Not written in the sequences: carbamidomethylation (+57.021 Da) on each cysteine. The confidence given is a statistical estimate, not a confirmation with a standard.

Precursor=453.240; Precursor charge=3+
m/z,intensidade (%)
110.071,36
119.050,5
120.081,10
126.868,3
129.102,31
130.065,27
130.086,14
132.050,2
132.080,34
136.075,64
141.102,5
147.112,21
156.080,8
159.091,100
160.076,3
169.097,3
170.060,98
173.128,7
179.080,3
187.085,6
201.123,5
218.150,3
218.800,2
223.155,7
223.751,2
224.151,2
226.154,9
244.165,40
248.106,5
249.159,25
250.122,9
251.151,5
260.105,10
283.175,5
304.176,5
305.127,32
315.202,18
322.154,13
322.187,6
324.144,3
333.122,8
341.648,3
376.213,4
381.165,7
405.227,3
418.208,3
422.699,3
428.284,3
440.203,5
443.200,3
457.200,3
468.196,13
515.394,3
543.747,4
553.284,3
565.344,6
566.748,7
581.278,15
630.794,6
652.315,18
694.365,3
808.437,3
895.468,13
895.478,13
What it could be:
1. WYLSGWHIAPK 0.99
Elemental formula: C68H92N16O14; Calculated mass: 1356.6979 Da; Bond coverage: 8 of 10; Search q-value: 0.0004; Protein: Oxysterol-binding protein related protein (DASC09_015430, A0AAV5QH88); Protein positions: 106-116; Observed mass: 1356.698 Da; Order taken from the database: W1-L3
Labelled peaks: 147.112 = y1 | 244.165 = y2 | 315.202 = y3 | 428.284 = y4 | 565.344 = y5 | 283.175 = y5++ | 376.213 = y6++ | 808.437 = y7 | 895.478 = y8 | 129.102 = y1-H2O | 130.086 = y1-NH3 | 226.154 = y2-H2O | 322.154 = a2 | 141.102 = internal-AP-CO | 169.097 = internal-AP | 173.128 = internal-LS-CO | 201.123 = internal-LS | 223.155 = internal-HI-CO | 251.151 = internal-HI | 322.187 = internal-HIA | 324.144 = internal-WH | 381.165 = internal-GWH | 468.196 = internal-SGWH | 110.071 = Imm-H | 136.075 = Imm-Y | 159.091 = Imm-W

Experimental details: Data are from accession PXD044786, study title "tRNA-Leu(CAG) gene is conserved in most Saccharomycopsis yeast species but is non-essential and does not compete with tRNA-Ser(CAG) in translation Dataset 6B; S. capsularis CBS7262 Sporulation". Species sampled: Saccharomycopsis capsularis. Sample conditions: strain: CBS7262; material: cells; treatment: sporulation conditions; medium: YM agar; time: 24 days at 25°C. Protein digestion was performed with trypsin. Acquisition instrument: Q Exactive. Where isotope peaks gave a fragment's charge, it was converted to its singly charged m/z.